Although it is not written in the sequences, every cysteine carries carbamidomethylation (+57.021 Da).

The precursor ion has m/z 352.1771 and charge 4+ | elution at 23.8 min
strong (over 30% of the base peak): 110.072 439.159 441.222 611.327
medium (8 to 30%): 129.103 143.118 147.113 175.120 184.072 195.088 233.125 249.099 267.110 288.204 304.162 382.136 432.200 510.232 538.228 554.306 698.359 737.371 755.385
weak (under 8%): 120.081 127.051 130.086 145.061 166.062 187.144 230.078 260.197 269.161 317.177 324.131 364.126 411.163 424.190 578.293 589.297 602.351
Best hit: DEHGVIGSGIHER
Conf.: 99%
Modifications: none; Chemical formula: C58H92N20O21; Error: +3.3 ppm; Matched intensity: 79%; Bond coverage: 10 of 12; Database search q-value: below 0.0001; Protein: Fluoroacetyl-CoA-specific thioesterase-like domain-containing protein (HMPREF9195_00681, A0AA87NR93); Protein positions: 100-112; Precursor neutral mass: 1404.679 Da; Stretches of unproven order: D1-H3
Peak identities:
m/z 175.12: y1 +R
m/z 304.16: y2 +E
m/z 441.22: y3 +H
m/z 554.31: y4 +I
m/z 611.33: y5 +G
m/z 698.36: y6 +S
m/z 755.39: y7 +G
m/z 382.14: b3 +DEH
m/z 439.16: b4 +G
m/z 538.23: b5 +V
m/z 737.37: y7-H2O
m/z 364.13: b3-H2O
m/z 411.16: a4
m/z 510.23: a5
m/z 127.05: int(GS-H2O)
m/z 145.06: int(GS)
m/z 195.09: int(HG)
m/z 249.10: int(EH-H2O)
m/z 267.11: int(EH)
m/z 324.13: int(EHG)
m/z 110.07: H immonium

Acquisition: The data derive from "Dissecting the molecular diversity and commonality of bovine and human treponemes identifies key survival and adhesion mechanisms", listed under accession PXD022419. Conditions of this sample: material: cell pellet. Digestion of the proteins employed trypsin. Tandem mass spectra were obtained on Q Exactive.